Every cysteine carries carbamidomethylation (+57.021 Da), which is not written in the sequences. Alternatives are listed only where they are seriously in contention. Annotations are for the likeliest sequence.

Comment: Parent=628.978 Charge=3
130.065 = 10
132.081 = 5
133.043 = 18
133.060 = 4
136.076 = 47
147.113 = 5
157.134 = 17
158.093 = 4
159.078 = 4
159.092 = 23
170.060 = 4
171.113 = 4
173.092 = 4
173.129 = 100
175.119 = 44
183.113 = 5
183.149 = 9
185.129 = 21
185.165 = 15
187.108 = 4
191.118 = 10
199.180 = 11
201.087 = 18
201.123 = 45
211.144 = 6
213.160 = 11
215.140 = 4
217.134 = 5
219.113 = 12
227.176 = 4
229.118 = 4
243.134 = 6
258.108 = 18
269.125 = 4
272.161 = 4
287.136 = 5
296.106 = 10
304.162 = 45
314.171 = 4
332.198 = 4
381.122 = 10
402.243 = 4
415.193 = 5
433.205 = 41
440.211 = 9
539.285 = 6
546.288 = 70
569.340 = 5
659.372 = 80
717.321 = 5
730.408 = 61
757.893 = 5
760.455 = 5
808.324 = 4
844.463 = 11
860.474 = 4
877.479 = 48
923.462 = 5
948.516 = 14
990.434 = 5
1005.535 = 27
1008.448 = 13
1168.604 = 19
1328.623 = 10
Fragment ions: 173.129 = a2 | 659.372 = y5 | 546.288 = y4 | 730.408 = y6 | 877.479 = y7 | 136.076 = Y immonium | 304.162 = y2 | 201.123 = b2 | 175.119 = y1 | 433.205 = y3 | 1005.535 = y9 | 185.129 = int(IA) | 1168.604 = y10 | 133.043 = C(cam) immonium | 258.108 = int(AEG) | 201.087 = int(AE) | 157.134 = int(IA-CO) | 948.516 = y8 | 1008.448 = b10 | 219.113 = int(AF) | 199.180 = int(LI-CO) | 381.122 = int(CYG) | 191.118 = int(AF-CO) | 1328.623 = y11 | 440.211 = b5-H2O | 243.134 = int(IE) | 539.285 = b6-H2O | 717.321 = b7 | 415.193 = y3-H2O | 183.113 = b2-H2O | 990.434 = b10-H2O | 287.136 = y2-NH3 | 227.176 = int(LI) | 215.140 = int(IE-CO) | 158.093 = y1-NH3 | 314.171 = int(IAE) | 272.161 = b3 | 173.092 = int(AE-CO) | 332.198 = int(FAL)
Best candidate: SIAEGVCYGAFALIEER (99%)
Modifications: only the fixed ones; Chemical formula: C83H129N21O27S; Calculated mass: 1883.9087 Da; Share of listed intensity explained: 84%; Cleavages seen: 13 of 16; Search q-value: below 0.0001; Protein's organism: Myxococcus xanthus; Stretches of unproven order: S1-I2, E4-V6

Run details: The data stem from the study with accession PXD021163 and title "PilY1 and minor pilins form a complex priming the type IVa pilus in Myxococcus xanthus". Species of origin: Myxococcus xanthus DK 1622. The sample: strain: DK1622 derivative. Protease for the digest: trypsin. Analysis was carried out on Q Exactive.